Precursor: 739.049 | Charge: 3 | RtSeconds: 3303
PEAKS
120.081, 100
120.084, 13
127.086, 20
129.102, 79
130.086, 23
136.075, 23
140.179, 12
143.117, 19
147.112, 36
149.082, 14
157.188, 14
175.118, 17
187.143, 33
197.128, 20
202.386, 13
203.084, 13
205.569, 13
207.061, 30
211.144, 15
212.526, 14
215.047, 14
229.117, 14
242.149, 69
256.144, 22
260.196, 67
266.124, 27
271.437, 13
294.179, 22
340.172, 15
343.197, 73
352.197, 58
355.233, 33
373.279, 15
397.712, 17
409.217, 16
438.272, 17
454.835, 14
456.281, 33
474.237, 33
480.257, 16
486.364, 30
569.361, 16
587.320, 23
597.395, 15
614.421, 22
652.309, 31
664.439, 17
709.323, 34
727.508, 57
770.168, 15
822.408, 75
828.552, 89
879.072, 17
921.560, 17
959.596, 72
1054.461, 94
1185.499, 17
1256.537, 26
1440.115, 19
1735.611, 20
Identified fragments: y1-H2O = 129.102; y1-NH3 = 130.086; y1 = 147.112; y3++ = 187.143; b2-H2O = 197.128; internal MA = 203.084; internal IQ = 242.149; y2 = 260.196; internal HQ = 266.124; internal TIQ = 343.197; b3 = 352.197; internal IQI = 355.233; y3 = 373.279; internal TIQI = 456.281; internal MTIQ = 474.237; b4 = 480.257; y4 = 486.364; y5-NH3 = 597.395; y5 = 614.421; b6 = 652.309; b7 = 709.323; y6 = 727.508; b8 = 822.408; y7 = 828.552; y8 = 959.596; b10 = 1054.461; b11 = 1185.499; b12 = 1256.537
Peptide matches:
1) TLHQGDGLECMAMTIQILLK: 99%
PTMs: none | Theoretical neutral mass: 2214.1211 Da | Intensity explained: 66% | Bonds covered: 15 of 19 | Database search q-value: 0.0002 | Protein match: Coatomer subunit epsilon (Cope, O89079) | Observed mass: 2214.125 Da | Order taken from the database: T1-H3, G5-D6, E9-C10

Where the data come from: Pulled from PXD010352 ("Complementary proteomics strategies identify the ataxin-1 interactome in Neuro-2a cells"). Sample origin: Mus musculus. Experimental condition: strain: Neuro-2a; material: cell lysate pulldown; genotype: GFP-ataxin-1[85Q] expression; treatment: arsenite; dose: 300 uM; time: 1 h arsenite after 24 h transfection; extract: GFP-trap pulldown. The peptides come from proteins digested with trypsin. Analysis was carried out on Q Exactive.